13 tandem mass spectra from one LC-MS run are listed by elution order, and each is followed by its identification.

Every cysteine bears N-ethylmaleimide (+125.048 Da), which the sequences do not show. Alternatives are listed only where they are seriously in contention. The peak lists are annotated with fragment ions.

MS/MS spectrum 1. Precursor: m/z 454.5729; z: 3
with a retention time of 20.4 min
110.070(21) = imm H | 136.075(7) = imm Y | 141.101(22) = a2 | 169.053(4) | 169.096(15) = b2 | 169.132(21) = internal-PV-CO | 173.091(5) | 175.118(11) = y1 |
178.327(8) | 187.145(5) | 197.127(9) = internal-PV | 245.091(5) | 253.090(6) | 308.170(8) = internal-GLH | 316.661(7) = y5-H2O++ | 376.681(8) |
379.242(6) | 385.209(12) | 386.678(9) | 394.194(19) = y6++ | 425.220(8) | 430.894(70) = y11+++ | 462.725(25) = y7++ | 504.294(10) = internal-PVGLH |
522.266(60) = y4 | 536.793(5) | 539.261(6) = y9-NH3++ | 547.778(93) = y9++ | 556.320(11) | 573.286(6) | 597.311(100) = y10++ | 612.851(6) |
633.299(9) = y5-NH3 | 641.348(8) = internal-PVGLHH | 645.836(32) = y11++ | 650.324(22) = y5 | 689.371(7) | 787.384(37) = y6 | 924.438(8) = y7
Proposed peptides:
* APVGLHHQPSYR (0.99)
Formula: C61H92N20O16
Bonds covered: 8 of 11
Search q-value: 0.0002
Residues the ladder does not order: G4-L5, P9-Y11

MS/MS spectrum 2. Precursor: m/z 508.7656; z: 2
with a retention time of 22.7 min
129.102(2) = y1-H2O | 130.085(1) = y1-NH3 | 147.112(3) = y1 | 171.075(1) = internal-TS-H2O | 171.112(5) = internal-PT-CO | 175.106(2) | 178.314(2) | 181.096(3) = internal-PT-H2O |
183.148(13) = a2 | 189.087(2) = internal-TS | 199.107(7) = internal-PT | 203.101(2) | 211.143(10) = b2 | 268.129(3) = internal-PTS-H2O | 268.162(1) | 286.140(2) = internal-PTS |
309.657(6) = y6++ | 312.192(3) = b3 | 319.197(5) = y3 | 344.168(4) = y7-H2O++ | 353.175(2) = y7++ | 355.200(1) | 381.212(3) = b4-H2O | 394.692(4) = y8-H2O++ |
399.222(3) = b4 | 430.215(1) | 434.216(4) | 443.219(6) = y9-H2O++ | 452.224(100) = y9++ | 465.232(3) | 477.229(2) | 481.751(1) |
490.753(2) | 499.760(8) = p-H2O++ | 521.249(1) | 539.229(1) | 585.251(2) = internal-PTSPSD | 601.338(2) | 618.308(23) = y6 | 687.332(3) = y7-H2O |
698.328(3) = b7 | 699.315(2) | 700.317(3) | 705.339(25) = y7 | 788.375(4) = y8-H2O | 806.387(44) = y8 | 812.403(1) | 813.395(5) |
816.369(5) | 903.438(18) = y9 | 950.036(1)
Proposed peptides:
* LPTSPSDTAK (0.99)
Formula: C43H73N11O17
Bonds covered: 6 of 9
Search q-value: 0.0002
Residues the ladder does not order: P5-D7, T8-A9

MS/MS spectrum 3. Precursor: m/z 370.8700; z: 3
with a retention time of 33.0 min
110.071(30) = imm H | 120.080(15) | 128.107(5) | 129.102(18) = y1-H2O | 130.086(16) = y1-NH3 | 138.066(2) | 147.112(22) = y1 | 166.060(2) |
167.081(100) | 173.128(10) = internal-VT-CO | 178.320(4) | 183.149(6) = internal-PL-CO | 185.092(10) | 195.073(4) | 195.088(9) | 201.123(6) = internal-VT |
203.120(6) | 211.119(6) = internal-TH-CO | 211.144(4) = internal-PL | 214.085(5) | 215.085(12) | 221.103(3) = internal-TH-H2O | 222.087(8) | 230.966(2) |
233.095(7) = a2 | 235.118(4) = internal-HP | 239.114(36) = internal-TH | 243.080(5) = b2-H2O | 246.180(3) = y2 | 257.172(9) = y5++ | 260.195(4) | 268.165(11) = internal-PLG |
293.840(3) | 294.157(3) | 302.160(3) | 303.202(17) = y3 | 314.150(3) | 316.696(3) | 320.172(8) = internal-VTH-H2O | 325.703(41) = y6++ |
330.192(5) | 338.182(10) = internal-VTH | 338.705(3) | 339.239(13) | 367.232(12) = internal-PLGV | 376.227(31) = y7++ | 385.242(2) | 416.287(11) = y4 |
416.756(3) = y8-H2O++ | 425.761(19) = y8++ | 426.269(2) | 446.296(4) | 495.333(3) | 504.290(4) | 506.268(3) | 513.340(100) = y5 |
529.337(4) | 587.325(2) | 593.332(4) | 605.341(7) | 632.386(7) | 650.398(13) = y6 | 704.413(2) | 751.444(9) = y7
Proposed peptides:
* EMVTHPLGVK (0.99)
Formula: C49H83N13O14S
Bonds covered: 8 of 9
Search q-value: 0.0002
Residues the ladder does not order: E1-M2

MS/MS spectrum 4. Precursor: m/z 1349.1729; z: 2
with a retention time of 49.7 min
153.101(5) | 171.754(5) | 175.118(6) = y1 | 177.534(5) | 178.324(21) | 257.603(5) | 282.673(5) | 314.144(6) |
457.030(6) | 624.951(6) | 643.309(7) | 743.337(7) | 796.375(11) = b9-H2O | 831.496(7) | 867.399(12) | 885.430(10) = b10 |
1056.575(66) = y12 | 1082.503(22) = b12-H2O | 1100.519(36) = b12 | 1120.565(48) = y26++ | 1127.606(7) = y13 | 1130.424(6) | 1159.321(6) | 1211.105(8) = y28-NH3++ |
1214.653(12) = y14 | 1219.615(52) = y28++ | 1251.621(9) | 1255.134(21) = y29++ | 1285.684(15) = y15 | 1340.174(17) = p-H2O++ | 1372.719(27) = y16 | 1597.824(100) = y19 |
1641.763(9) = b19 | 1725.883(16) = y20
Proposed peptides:
* STAPTPSTAASQPGASASAPGAGSAASALVR (0.90)
Formula: C111H185N35O43
Bonds covered: 12 of 30
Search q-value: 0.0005
Residues the ladder does not order: S1-T2, P4-T5, P6-A10, P13-A15, P20-V30

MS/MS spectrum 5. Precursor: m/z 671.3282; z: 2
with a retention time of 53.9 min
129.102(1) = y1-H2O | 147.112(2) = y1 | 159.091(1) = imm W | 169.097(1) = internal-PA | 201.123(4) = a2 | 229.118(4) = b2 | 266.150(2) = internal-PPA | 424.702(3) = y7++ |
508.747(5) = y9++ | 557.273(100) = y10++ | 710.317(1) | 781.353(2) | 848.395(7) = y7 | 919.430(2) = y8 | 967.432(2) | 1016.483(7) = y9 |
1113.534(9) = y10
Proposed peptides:
* VEPPAPMSEAWK (0.90)
Formula: C61H92N14O18S
Bonds covered: 5 of 11
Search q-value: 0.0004
Residues the ladder does not order: V1-E2, P6-W11

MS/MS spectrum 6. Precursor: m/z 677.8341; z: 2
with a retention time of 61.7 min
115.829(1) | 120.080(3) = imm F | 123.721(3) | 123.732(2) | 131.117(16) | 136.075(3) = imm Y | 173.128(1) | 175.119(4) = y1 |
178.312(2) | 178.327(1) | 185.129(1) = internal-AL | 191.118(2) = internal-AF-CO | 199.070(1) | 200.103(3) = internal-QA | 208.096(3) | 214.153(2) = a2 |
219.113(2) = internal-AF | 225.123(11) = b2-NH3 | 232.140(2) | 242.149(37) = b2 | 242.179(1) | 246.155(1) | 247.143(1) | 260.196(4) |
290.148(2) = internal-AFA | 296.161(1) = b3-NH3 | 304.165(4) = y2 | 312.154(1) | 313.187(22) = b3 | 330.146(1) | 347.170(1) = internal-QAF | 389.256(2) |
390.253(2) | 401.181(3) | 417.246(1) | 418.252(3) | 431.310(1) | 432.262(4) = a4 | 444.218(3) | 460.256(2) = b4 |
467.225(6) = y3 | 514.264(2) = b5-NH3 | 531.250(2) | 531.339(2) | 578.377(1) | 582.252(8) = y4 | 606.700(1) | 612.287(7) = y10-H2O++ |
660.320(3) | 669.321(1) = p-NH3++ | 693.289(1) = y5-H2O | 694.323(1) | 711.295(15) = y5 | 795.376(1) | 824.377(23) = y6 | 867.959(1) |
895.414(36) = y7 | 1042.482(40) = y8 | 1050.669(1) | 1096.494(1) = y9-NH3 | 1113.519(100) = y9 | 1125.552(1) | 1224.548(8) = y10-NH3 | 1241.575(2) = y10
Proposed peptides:
* LQAFALEDYER (0.99)
Formula: C61H91N15O20
Bonds covered: 10 of 10
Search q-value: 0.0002
From protein: Glycosyl transferase (FGENESH: predicted gene_5.516, A0A0K3CF00)
Residues the ladder does not order: none

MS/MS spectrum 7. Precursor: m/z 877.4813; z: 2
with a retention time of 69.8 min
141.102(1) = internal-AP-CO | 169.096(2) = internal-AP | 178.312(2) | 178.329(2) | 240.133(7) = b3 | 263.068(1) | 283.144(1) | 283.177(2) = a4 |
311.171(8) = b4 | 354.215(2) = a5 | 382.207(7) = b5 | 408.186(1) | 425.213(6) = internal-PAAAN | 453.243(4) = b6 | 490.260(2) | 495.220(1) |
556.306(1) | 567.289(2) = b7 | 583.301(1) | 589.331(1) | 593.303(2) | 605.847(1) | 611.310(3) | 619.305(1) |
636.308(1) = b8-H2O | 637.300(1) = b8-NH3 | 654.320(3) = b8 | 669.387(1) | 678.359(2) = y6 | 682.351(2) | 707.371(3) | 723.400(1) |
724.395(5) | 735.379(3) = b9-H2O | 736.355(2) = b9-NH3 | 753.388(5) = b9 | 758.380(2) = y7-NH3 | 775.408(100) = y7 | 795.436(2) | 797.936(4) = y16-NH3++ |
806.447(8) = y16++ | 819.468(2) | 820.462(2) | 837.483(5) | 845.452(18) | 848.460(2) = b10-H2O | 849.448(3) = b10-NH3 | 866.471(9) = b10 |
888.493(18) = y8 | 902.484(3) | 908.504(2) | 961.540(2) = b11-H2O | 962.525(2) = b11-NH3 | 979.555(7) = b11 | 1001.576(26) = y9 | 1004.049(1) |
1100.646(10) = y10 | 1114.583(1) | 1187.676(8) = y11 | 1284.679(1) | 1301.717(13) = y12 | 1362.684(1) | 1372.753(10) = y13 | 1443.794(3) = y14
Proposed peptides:
* AAPAAANSVLIPPSAFTR (0.99)
Formula: C79H128N22O23
Bonds covered: 11 of 17
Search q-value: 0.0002
Residues the ladder does not order: P13-R18

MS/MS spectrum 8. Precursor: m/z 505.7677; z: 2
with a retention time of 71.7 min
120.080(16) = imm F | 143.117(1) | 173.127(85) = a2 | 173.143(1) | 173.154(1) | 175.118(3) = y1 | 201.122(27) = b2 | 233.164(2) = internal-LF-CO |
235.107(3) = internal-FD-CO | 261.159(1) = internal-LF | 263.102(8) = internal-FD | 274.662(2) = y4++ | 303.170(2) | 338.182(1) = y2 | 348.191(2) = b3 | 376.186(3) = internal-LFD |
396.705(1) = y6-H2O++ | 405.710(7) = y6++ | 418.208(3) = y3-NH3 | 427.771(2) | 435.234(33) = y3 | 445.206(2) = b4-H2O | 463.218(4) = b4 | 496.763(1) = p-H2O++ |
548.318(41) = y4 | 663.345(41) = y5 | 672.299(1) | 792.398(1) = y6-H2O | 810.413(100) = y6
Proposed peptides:
* SLFDLPYR (0.99)
Formula: C48H71N11O13
Bonds covered: 6 of 7
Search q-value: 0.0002
Residues the ladder does not order: S1-L2

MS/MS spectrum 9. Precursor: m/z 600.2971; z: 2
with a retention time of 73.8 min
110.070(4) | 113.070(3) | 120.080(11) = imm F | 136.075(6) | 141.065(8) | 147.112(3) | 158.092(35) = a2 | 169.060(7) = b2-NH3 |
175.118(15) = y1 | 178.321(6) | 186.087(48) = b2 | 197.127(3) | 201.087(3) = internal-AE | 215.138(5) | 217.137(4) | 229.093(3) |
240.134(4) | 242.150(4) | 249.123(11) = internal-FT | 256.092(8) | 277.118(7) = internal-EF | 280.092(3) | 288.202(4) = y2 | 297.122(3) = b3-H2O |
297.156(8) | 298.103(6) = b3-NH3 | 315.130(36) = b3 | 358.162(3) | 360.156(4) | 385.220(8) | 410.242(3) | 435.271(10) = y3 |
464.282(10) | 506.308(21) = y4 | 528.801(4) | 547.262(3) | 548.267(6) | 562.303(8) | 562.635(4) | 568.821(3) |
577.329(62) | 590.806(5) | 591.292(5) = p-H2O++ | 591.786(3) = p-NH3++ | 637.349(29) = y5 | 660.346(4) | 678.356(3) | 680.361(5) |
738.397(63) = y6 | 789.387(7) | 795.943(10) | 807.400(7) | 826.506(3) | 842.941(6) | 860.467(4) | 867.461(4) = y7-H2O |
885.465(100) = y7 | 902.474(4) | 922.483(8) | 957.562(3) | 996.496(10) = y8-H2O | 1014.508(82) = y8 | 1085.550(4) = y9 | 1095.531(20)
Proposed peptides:
* NAEFTMAFLR (0.99)
Formula: C54H82N14O15S
Bonds covered: 9 of 9
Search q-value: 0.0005
Residues the ladder does not order: none

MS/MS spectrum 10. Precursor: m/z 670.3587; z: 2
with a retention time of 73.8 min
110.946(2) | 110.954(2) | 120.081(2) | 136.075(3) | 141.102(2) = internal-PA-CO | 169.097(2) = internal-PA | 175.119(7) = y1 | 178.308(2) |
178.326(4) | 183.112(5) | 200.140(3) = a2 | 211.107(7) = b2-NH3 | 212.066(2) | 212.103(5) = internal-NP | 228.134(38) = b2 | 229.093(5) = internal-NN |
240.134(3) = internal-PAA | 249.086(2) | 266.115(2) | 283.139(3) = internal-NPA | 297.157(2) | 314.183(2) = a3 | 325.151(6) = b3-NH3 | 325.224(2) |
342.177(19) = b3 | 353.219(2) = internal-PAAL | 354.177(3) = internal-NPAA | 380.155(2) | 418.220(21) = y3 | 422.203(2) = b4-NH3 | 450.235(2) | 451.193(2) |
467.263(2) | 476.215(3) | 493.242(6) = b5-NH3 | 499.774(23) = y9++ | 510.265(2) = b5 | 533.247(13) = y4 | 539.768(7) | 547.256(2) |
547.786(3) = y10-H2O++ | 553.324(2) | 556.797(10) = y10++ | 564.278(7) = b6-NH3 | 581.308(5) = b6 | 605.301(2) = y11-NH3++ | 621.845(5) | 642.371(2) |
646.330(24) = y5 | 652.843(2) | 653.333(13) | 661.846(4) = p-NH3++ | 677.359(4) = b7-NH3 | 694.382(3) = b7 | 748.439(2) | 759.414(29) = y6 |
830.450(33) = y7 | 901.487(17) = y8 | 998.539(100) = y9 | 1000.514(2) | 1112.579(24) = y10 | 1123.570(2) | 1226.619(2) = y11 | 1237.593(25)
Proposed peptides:
* LNNPAALIDGWR (0.99)
Formula: C60H94N18O17
Bonds covered: 10 of 11
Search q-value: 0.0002
Residues the ladder does not order: G10-W11

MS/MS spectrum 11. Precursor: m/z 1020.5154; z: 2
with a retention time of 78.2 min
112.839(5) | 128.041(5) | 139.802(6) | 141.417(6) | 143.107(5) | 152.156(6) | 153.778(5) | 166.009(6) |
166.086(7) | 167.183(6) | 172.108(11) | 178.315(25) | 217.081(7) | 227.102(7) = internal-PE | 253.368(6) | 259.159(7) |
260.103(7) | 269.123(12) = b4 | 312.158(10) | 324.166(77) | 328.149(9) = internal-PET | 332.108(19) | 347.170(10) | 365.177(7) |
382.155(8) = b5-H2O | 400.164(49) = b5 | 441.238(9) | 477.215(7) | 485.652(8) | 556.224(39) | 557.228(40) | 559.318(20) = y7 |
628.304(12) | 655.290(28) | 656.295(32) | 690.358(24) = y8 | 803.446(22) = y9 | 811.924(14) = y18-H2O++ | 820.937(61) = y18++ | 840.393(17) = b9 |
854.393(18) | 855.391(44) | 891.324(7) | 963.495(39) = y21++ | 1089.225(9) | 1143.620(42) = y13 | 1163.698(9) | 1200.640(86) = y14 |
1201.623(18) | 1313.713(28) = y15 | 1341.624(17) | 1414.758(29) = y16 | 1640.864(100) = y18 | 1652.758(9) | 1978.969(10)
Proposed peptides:
* GGPGMPETLGPTAAIMGAGLGGK (0.90)
Formula: C87H146N24O28S2
Bonds covered: 10 of 22
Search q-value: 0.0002
Residues the ladder does not order: P3-G4, P6-E7, P11-A14, G17-K23

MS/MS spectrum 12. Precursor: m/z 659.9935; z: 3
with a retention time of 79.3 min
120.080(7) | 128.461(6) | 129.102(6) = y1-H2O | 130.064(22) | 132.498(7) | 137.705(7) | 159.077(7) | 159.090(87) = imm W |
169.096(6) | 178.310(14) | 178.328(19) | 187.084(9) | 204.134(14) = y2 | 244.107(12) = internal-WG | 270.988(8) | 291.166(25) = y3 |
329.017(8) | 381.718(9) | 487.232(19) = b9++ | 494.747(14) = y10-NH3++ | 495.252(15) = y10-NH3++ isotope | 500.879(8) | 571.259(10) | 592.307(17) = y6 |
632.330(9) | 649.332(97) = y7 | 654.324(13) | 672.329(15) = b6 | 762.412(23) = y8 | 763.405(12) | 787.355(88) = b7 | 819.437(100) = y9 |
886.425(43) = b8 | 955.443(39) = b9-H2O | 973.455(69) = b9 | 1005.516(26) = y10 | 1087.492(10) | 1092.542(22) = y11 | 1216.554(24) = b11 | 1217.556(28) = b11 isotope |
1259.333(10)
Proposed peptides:
* RGESLEDVSWGLGGMLSGK (0.99)
Formula: C84H136N24O29S
Bonds covered: 10 of 18
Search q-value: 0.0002
Residues the ladder does not order: R1-E6, G14-L16, G18-K19

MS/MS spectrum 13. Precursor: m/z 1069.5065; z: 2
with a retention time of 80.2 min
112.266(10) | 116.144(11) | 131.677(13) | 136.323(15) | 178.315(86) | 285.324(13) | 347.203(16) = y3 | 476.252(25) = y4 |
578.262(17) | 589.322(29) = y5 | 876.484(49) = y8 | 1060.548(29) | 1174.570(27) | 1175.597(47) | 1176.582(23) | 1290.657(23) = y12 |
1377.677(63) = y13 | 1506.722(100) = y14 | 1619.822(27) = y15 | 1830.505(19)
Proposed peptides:
* GDGTSTIESDDALSSIIEATR (0.90)
Formula: C86H144N24O39
Bonds covered: 8 of 20
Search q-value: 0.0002
Residues the ladder does not order: G1-T6, D10-L13, S14-I16, A19-R21

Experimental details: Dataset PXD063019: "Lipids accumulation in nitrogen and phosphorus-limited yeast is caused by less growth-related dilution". The study covers Yarrowia lipolytica and Rhodotorula toruloides. Sample details: strain: IFO0880; material: cells; method: label-free data-dependent acquisition, Orbitrap Fusion Lumos. Cleavage enzyme: trypsin. Frag. method: HCD.